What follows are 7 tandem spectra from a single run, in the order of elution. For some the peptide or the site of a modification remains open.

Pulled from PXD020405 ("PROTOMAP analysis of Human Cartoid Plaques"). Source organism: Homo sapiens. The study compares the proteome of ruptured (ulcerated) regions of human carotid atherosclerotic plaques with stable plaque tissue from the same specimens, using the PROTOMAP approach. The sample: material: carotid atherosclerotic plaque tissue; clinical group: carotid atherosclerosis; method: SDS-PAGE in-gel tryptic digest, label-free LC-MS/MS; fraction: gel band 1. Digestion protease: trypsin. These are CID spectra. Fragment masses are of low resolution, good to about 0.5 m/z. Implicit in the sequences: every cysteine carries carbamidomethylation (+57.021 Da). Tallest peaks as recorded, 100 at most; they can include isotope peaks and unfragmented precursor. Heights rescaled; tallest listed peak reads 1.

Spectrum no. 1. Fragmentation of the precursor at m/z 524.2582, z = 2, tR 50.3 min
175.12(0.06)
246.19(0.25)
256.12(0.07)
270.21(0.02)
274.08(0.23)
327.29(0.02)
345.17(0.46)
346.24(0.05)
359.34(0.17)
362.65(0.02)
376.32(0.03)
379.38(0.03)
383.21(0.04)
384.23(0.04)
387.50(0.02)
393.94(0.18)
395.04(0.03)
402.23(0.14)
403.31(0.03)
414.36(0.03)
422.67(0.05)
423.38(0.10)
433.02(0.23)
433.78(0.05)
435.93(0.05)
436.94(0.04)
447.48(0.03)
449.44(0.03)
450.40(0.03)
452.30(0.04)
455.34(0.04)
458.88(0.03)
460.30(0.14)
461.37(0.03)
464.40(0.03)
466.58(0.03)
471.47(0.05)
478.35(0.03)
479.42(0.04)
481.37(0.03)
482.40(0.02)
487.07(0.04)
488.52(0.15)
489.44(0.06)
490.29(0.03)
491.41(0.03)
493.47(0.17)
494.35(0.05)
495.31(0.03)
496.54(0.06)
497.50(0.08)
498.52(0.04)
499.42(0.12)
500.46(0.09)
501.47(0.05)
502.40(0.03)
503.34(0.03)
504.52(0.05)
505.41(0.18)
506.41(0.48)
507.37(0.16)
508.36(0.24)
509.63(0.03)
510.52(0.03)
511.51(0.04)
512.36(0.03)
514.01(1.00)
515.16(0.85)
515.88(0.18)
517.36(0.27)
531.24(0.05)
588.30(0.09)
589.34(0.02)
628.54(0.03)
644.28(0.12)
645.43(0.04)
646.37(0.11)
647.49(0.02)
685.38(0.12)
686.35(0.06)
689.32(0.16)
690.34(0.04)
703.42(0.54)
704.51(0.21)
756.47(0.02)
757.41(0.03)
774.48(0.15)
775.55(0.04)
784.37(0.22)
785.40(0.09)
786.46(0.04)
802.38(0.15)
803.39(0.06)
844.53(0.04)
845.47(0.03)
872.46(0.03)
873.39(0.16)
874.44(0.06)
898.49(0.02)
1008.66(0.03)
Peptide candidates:
1. (fo)-SSAAGEGTLAR 0.90
What each peak is:
mz,ion
359.34,y(3)
460.30,y(4)
517.36,y(5)
646.37,y(6)
703.42,y(7)
774.48,y(8)
423.38,y(9)++
274.08,b(3)
345.17,b(4)
402.23,b(5)
531.24,b(6)
588.30,b(7)
689.32,b(8)
802.38,b(9)
873.39,b(10)
499.42,y(5)-H2O
685.38,y(7)-H2O
756.47,y(8)-H2O
757.41,y(8)-NH3
256.12,b(3)-H2O
784.37,b(9)-H2O
246.19,y(2) or a(3)
403.31,b(5) iso1
461.37,y(4) iso1
589.34,b(7) iso1
647.49,y(6) iso1
690.34,b(8) iso1
704.51,y(7) iso1
775.55,y(8) iso1
785.40,b(9)-H2O iso1
803.39,b(9) iso1
874.44,b(10) iso1

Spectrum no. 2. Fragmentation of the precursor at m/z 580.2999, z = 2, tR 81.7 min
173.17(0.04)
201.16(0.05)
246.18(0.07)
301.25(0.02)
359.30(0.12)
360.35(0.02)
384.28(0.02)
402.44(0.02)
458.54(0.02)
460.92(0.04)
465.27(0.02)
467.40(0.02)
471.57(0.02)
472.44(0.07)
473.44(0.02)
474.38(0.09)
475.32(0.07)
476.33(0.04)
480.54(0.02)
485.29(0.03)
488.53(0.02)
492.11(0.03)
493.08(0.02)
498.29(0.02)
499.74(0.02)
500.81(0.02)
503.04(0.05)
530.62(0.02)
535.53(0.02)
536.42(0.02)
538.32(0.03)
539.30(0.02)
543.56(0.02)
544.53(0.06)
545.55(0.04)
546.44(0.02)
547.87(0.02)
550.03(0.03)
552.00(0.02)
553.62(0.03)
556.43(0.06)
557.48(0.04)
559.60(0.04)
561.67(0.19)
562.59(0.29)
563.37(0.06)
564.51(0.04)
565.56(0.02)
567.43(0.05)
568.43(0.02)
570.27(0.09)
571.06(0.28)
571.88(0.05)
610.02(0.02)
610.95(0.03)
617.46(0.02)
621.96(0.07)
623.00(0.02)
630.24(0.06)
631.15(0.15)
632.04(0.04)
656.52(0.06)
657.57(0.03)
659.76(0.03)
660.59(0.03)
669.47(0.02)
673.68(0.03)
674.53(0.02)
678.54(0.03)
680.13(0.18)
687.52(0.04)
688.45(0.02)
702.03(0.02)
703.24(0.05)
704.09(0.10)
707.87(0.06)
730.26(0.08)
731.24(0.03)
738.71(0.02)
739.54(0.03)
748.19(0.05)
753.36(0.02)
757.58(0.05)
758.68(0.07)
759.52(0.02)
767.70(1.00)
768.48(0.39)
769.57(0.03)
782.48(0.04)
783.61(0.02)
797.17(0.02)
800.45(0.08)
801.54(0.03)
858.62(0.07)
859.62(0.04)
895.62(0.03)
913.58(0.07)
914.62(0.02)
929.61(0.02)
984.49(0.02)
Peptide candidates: unidentified

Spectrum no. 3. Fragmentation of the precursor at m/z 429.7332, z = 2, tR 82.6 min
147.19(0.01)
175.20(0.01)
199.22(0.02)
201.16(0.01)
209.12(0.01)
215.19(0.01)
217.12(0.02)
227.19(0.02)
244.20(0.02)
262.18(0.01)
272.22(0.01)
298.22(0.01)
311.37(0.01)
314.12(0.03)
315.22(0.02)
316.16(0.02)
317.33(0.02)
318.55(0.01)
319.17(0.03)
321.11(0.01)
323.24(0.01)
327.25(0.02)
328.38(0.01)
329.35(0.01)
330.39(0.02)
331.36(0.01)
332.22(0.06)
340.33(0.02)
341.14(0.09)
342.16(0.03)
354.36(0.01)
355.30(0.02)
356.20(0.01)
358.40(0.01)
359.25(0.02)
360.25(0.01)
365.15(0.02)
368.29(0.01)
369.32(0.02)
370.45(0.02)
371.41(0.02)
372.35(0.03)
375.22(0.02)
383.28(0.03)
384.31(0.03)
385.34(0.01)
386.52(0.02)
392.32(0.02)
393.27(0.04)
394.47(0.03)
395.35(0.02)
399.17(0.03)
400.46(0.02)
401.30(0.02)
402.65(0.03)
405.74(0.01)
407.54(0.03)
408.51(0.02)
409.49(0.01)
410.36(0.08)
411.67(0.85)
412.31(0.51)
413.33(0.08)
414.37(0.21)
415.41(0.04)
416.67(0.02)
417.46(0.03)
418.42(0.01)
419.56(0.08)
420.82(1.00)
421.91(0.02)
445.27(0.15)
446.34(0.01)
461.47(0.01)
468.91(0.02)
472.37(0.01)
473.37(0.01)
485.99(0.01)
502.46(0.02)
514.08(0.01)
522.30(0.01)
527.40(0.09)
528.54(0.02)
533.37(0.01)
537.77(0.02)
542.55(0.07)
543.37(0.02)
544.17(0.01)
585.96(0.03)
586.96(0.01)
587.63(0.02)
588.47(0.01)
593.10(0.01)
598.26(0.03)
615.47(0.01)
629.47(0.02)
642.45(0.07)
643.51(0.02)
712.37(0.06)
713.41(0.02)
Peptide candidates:
1. (fo)-STDLPGLK 0.85
What each peak is:
mz,ion
414.37,y(4)
527.40,y(5)
642.45,y(6)
332.22,b(3)
445.27,b(4)
712.37,b(7)
314.12,b(3)-H2O
420.82,parent-H2O++
415.41,y(4) iso1
446.34,b(4) iso1
528.54,y(5) iso1
643.51,y(6) iso1
713.41,b(7) iso1

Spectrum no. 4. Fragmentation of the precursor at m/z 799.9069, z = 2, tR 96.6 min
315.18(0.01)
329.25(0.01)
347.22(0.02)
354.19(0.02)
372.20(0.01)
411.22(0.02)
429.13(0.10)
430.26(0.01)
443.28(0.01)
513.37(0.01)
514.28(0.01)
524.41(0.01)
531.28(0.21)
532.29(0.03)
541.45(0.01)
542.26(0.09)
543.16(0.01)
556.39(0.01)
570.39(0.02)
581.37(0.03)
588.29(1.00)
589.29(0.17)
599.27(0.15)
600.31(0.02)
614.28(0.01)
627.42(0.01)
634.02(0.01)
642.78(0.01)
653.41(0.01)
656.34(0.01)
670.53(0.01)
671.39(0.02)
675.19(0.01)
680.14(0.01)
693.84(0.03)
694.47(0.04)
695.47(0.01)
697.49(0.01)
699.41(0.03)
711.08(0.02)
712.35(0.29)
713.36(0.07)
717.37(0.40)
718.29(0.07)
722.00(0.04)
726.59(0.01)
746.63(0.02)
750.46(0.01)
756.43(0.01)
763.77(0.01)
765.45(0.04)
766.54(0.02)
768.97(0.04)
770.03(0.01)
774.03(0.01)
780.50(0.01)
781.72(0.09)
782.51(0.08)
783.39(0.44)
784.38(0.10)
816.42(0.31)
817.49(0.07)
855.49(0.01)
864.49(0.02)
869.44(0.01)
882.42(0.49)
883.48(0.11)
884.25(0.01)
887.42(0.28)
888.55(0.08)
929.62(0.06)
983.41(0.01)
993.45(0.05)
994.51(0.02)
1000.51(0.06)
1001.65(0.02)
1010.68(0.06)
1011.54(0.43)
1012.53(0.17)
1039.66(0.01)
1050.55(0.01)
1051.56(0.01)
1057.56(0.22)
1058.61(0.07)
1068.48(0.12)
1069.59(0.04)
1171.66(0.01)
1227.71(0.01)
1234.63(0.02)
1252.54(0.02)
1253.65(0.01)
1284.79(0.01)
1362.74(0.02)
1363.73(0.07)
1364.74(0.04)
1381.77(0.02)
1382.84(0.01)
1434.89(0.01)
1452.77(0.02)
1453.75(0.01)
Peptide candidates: unidentified

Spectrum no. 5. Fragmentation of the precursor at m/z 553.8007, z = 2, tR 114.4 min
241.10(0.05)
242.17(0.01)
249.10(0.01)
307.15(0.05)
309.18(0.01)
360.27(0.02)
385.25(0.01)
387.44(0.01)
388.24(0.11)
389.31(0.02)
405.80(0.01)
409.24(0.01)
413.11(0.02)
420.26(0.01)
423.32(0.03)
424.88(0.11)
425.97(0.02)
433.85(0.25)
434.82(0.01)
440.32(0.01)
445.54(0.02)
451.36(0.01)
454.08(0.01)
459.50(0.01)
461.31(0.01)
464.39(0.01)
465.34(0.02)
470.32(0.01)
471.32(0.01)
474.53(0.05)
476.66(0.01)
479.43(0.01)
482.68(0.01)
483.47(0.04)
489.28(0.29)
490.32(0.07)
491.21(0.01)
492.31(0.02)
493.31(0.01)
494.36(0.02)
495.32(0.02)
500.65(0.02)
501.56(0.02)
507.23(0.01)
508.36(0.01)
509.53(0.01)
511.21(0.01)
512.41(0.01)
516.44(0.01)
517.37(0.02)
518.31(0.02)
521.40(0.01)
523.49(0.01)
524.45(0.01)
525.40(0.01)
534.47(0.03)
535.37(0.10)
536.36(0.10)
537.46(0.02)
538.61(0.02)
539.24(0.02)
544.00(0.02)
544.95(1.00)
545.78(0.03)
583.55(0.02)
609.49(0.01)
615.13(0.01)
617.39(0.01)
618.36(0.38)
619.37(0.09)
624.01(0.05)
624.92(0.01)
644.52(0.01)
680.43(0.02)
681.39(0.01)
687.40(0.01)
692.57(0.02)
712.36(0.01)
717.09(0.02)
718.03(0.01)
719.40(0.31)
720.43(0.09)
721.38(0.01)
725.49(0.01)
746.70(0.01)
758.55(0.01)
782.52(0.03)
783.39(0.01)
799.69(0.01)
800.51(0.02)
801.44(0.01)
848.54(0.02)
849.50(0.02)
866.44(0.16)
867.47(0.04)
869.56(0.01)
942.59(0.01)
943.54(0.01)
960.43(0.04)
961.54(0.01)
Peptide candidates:
1. (fo)-IVFTPTICK 0.85
What each peak is:
mz,ion
307.15,y(2)
618.36,y(5)
719.40,y(6)
866.44,y(7)
433.85,y(7)++
483.47,y(8)++
241.10,b(2)
388.24,b(3)
489.28,b(4)
800.51,b(7)
960.43,b(8)
848.54,y(7)-H2O
424.88,y(7)-H2O++
782.52,b(7)-H2O
544.95,parent-H2O++
389.31,b(3) iso1
490.32,b(4) iso1
619.37,y(5) iso1
720.43,y(6) iso1
783.39,b(7)-H2O iso1
801.44,b(7) iso1
867.47,y(7) iso1
961.54,b(8) iso1

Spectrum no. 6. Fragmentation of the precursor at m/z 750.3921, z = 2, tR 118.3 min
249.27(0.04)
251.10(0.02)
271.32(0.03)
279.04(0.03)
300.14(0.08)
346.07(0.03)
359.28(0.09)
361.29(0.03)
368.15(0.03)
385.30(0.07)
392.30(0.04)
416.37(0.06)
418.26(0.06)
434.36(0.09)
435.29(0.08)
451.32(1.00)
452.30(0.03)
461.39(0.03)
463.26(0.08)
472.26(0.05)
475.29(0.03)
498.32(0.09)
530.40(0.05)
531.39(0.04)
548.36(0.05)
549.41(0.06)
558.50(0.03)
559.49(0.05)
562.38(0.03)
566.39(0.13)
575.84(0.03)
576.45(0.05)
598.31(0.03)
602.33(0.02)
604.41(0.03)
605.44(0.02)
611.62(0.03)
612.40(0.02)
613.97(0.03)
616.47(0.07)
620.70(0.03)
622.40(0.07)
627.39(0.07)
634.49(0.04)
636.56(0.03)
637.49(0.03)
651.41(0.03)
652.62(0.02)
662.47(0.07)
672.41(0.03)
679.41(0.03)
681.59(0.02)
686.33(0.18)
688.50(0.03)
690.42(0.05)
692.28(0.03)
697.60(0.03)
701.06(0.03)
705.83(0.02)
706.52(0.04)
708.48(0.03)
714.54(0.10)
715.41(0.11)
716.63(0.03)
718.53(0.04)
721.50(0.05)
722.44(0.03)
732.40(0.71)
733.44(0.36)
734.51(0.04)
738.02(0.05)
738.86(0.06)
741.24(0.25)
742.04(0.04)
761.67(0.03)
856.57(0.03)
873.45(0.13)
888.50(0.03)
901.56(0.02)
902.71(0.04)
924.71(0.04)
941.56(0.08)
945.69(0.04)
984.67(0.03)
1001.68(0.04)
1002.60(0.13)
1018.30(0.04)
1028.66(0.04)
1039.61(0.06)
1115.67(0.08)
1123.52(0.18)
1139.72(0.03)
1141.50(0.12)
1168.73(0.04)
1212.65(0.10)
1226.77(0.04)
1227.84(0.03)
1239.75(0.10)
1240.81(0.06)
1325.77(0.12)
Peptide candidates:
1. (fo)-ENLLEEQGSIALR 0.85
What each peak is:
mz,ion
359.28,y(3)
559.49,y(5)
616.47,y(6)
873.45,y(8)
1002.60,y(9)
1115.67,y(10)
385.30,b(3)
498.32,b(4)
627.39,b(5)
941.56,b(8)
1028.66,b(9)
1141.50,b(10)
1212.65,b(11)
1325.77,b(12)
984.67,y(9)-H2O
368.15,b(3)-NH3
1123.52,b(10)-H2O
741.24,parent-H2O++

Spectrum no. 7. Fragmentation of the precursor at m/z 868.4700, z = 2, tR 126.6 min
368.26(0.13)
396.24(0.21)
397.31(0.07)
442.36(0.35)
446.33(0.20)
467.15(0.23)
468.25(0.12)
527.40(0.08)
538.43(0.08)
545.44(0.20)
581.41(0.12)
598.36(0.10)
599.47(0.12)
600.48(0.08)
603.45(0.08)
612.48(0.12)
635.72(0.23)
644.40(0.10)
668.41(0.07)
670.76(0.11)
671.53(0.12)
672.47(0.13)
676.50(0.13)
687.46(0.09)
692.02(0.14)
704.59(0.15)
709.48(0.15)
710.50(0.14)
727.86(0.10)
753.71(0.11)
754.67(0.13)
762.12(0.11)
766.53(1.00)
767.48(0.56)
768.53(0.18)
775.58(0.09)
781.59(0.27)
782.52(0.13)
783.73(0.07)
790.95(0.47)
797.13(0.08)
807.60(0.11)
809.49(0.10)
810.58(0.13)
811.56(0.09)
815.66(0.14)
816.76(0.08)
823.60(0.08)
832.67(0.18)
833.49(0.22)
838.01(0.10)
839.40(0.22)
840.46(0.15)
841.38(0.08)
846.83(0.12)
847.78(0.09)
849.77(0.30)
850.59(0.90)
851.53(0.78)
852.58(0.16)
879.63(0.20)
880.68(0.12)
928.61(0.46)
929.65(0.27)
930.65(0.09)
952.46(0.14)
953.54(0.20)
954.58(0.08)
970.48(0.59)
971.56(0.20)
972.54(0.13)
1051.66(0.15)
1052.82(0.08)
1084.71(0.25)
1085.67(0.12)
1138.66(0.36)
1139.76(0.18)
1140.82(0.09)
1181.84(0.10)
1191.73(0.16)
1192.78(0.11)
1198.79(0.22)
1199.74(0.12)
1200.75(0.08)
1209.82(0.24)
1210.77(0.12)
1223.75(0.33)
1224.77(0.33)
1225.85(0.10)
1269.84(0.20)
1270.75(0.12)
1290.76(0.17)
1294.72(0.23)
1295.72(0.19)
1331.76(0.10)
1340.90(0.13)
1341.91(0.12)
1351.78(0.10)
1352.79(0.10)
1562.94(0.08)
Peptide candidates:
1. ANN(-nh3)IAANGVFHVVTGLR 0.55
2. AN(-nh3)NIAANGVFHVVTGLR 0.15
What each peak is, assuming the first:
mz,ion
446.33,y(4)
545.44,y(5)
644.40,y(6)
781.59,y(7)
928.61,y(8)
1084.71,y(10)
1198.79,y(11)
1269.84,y(12)
1340.90,y(13)
396.24,b(4)
467.15,b(5)
538.43,b(6)
709.48,b(8)
1191.73,b(12)
1290.76,b(13)
527.40,y(5)-H2O
368.26,a(4)
397.31,b(4) iso1
782.52,y(7) iso1
929.65,y(8) iso1
1085.67,y(10) iso1
1192.78,b(12) iso1
1199.74,y(11) iso1
1270.75,y(12) iso1
1341.91,y(13) iso1